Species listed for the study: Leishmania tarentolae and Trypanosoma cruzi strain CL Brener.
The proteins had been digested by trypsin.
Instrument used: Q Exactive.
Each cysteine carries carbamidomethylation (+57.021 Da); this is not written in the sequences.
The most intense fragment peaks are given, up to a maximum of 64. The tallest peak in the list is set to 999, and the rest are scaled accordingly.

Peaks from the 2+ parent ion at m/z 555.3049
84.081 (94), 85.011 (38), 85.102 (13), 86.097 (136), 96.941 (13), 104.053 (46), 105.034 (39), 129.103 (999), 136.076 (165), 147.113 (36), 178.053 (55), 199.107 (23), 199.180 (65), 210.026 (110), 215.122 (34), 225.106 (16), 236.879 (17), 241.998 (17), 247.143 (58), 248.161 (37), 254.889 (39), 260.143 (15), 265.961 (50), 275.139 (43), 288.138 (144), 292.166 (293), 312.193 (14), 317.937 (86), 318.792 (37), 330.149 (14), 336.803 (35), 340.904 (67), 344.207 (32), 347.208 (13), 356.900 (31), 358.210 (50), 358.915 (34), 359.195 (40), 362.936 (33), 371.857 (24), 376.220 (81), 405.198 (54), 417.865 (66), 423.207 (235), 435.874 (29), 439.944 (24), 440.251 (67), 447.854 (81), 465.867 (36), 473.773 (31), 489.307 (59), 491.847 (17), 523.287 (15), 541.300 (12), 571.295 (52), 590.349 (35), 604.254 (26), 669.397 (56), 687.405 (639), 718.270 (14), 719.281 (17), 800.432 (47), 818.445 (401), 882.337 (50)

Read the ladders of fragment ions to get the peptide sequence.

Taking the precursor at m/z 555.3049 with its charge of 2+, we get a neutral mass of 1108.595 Da.

y fragments, read from the C-terminus, starting with one water and one proton (19.018):
y1 147.113: +128.095 = K
y2 248.161: +101.048 = T
y3 376.220: +128.059 = Q
y4 489.307: +113.087 = L/I
y5 590.349: +101.042 = T
y6 687.405: +97.056 = P
y7 818.445: +131.040 = M
MH+ - last y ion: 291.16 = perhaps K + Y (order unknown)

Take a proton (1.007) as the start and read the b series from the N-terminus:
b2 292.166: +291.159 = perhaps K + Y (order unknown)
b3 423.207: +131.041 = M

These singly charged ions give only part of the sequence: [291.159]MPTLQTK. L stands for leucine or isoleucine, which have the same mass.

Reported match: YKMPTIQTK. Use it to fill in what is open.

YK accounts for the 291.159 gap (calc. 291.158).
Total: 1108.595 Da calculated, 1108.595 Da from the precursor.

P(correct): 99%
Assigned peaks:
84.081: Imm-K-17
86.097: Imm-L/I
104.053: Imm-M
129.103: y1-18
136.076: Imm-Y
147.113: y1
199.107: int PT
248.161: y2
260.143: int KM
275.139: b2-17
292.166: b2
312.193: int PTI
330.149: int MPT
344.207: y6^2
358.210: y3-18
359.195: y3-17
376.220: y3
405.198: b3-18
423.207: b3
440.251: int PTIQ
473.773: y8^2
489.307: y4
541.300: int PTIQT
590.349: y5
669.397: y6-18
687.405: y6
800.432: y7-18
818.445: y7